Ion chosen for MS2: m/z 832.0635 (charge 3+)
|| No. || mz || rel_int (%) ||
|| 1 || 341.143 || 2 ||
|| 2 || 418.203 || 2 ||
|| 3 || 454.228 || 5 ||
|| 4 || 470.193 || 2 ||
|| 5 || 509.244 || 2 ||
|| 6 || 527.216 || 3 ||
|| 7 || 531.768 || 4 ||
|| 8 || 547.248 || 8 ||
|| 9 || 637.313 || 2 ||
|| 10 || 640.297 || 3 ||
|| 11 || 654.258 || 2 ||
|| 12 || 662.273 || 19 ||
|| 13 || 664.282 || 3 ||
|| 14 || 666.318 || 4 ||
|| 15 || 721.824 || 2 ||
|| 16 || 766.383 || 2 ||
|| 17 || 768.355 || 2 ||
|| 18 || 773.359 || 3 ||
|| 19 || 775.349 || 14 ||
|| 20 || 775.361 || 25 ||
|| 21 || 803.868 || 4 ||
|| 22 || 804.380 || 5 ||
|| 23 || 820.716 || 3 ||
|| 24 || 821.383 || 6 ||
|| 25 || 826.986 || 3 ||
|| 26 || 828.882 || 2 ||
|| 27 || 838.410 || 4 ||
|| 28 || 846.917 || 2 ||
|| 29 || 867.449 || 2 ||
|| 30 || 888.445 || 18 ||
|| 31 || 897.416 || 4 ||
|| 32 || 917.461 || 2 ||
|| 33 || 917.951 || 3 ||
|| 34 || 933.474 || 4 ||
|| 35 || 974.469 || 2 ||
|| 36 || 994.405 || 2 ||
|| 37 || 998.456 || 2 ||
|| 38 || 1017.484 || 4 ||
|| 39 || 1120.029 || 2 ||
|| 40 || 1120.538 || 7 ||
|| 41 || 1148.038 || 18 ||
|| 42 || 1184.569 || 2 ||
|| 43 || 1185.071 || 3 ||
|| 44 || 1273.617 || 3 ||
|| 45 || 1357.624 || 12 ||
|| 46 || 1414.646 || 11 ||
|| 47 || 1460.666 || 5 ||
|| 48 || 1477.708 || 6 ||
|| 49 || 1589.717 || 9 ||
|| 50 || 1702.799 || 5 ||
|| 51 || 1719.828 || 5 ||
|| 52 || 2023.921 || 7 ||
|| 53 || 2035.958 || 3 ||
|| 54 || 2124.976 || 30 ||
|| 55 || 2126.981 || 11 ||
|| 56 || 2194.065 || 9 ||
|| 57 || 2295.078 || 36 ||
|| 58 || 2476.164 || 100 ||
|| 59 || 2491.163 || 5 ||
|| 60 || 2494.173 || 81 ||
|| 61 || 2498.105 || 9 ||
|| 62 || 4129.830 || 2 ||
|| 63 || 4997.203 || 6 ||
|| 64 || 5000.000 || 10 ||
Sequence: QAGLTTEHIEGPGGEEIIDEENR (confident, 99%)
Modifications: none | Elemental formula: C103H164N30O42 | Theoretical neutral mass: 2493.1619 Da | Error: +2.7 ppm | Explained intensity: 62% | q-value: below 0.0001
Peak labels:
* 341.14 = internal-EGPG
* 418.20 = y3
* 454.23 = b5-NH3
* 509.24 = y8^2+
* 531.77 = b10-H2O^2+
* 547.25 = y4
* 637.31 = b13-H2O^2+
* 662.27 = y5
* 666.32 = b14-NH3^2+
* 775.36 = y6
* 803.87 = b16^2+
* 821.38 = b8-NH3
* 828.88 = y15^2+
* 838.41 = b8
* 888.45 = y7
* 897.42 = y16^2+
* 933.47 = b9-H2O
* 974.47 = b19^2+
* 1017.48 = y8
* 1120.54 = b11-NH3
* 1148.04 = y21^2+
* 1273.62 = b13-H2O
* 1357.62 = y12
* 1414.65 = y13
* 1460.67 = b15-NH3
* 1477.71 = b15
* 1589.72 = b16-NH3
* 1702.80 = b17-NH3
* 1719.83 = b17
* 2023.92 = y18
* 2124.98 = y19
* 2295.08 = y21
* 2494.17 = parent

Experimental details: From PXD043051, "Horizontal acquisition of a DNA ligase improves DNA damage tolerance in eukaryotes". Species of origin: Adineta vaga. Sample details: material: whole animal soluble protein extract. Proteolysis was carried out with trypsin. The spectra were recorded on timsTOF Pro.